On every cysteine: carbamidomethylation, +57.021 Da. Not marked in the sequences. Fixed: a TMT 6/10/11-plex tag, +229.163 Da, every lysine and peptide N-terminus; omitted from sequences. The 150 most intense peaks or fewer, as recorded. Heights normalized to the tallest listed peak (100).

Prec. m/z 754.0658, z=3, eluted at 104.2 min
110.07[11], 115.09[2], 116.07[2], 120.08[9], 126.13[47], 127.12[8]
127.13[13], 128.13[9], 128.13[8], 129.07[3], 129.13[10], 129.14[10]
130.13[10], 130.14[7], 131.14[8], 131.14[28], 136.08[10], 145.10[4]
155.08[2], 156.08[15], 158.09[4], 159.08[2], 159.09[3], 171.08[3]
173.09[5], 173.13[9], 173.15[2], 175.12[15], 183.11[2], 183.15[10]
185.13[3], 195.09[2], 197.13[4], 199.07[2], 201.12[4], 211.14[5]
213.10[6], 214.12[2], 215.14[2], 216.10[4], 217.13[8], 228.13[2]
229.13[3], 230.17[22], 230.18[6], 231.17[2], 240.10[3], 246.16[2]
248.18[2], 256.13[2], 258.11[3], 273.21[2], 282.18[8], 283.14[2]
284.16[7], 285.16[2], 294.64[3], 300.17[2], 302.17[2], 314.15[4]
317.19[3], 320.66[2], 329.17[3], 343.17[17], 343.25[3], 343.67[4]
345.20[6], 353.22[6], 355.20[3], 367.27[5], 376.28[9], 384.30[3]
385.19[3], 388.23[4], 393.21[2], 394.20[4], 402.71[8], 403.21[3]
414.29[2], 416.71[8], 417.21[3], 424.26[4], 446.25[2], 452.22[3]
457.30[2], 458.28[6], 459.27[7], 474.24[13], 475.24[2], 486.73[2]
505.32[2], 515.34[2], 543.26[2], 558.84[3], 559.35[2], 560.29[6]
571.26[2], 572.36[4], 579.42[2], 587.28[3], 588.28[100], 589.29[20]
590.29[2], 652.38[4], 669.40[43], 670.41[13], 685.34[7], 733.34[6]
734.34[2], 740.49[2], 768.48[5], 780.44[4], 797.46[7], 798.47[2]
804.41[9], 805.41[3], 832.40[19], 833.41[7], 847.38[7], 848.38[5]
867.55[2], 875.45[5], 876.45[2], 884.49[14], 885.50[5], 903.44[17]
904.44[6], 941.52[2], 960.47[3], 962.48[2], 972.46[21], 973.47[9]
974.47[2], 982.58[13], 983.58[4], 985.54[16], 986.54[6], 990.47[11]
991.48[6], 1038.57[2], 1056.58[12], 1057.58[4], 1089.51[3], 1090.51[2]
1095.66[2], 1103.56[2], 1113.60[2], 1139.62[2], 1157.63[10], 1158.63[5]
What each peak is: Imm-F 120.08, reporter 126.13, reporter 127.12, reporter 127.13, reporter 128.13, reporter 128.13, reporter 129.13, reporter 129.14, reporter 130.13, reporter 130.14, reporter 131.14, reporter 131.14, int(TA-CO) 145.10, int(TA-H2O) 155.08, y(1)-NH3 158.09, int(AS) 159.08, int(TA) 173.09, int(SL-CO) 173.13, y(1) 175.12, int(SL-H2O) 183.11, int(PI-CO) 183.15, int(IA) 185.13, int(LT-H2O) 197.13, int(SL) 201.12, int(PI) 211.14, int(AAA) 214.12, int(LT) 215.14, int(SQ) 216.10, y(2)-NH3 229.13, whole tag 230.17, whole tag M+1 231.17, y(2) 246.16, int(PIA) 282.18, int(SLT-H2O) 284.16, int(AAAA) 285.16, y(3)-NH3 300.17, int(SLT) 302.17, y(3) 317.19, b(1) 345.20, int(PIAA) 353.22, y(4) 388.23, int(PIAAA) 424.26, a(2) 446.25, y(5) 459.27, b(2) 474.24, b(2) M+1 475.24, a(3) 560.29, b(3)-NH3 571.26, b(3) 588.28, b(3) M+1 589.29, b(3) M+2 590.29, y(7)-NH3 652.38, y(7) 669.40, y(7) M+1 670.41, b(4) 685.34, y(8)-NH3 780.44, y(8) 797.46, y(8) M+1 798.47, a(5) 804.41, a(5) M+1 805.41, b(5) 832.40, b(5) M+1 833.41, a(6) 875.45, a(6) M+1 876.45, y(9) 884.49, y(9) M+1 885.50, b(6) 903.44, b(6) M+1 904.44, a(7) 962.48, b(7)-H2O 972.46, b(7)-H2O M+1 973.47, b(7)-H2O M+2 974.47, y(10) 985.54, y(10) M+1 986.54, b(7) 990.47, b(7) M+1 991.48, y(11)-H2O 1038.57, y(11) 1056.58, y(11) M+1 1057.58, b(8) 1103.56, y(12)-H2O 1139.62, y(12) 1157.63, y(12) M+1 1158.63
Candidate: DENPFASLTATSQPIAAAAR
Estimated confidence: 99%
Close rivals: none
Formula: C95[13C]4H159N26[15N]O33
Mass error: +2.5 ppm
Intensity explained: 73%
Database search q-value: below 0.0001
Protein match: Ubiquitin conjugation factor E4 B (UBE4B, O95155)
Order not fixed by the main ion series: P14-I15

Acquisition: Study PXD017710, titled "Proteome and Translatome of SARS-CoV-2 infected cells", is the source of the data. Source organism: Homo sapiens. enzyme=trypsin. Instrument: Q Exactive HF; fragmentation: HCD.